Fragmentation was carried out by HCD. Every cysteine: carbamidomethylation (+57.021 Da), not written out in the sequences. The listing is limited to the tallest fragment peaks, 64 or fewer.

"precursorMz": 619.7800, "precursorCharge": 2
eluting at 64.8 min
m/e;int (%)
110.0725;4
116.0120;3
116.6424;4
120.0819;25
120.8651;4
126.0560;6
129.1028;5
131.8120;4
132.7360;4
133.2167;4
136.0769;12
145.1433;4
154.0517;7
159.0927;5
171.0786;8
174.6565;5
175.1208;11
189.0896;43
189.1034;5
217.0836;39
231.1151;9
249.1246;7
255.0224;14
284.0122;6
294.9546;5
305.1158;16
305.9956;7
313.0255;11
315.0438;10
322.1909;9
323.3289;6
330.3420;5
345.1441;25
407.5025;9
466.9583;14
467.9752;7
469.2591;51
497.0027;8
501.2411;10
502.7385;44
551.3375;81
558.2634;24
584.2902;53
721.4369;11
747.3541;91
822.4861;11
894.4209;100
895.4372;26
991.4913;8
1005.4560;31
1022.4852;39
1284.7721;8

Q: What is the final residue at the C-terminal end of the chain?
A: Arginine (R).

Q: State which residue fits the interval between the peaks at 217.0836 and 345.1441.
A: Observed difference: 128.0605. Matching residue: glutamine (Q). Residue mass: 128.0586.

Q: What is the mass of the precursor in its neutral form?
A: 1237.545 Da, where the mass equals 2 times (m/z − 1.00728).

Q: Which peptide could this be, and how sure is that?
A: {"SEQFYDFFR": 0.99}

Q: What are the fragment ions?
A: imm(F) = 120.0819 | imm(Y) = 136.0769 | y(1) = 175.1208 | a(2) = 189.0896 | b(2) = 217.0836 | y(2) = 322.1909 | b(3) = 345.1441 | y(3) = 469.2591 | y(7)-18(2+) = 502.7385 | y(4) = 584.2902 | y(5) = 747.3541 | y(6) = 894.4209 | y(7)-17 = 1005.4560 | y(7) = 1022.4852

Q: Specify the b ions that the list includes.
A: b2 and b3.

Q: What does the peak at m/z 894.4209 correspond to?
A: What appears at m/z 894.4209 is y(6), namely the last 6 residues (FYDFFR), charge 1+.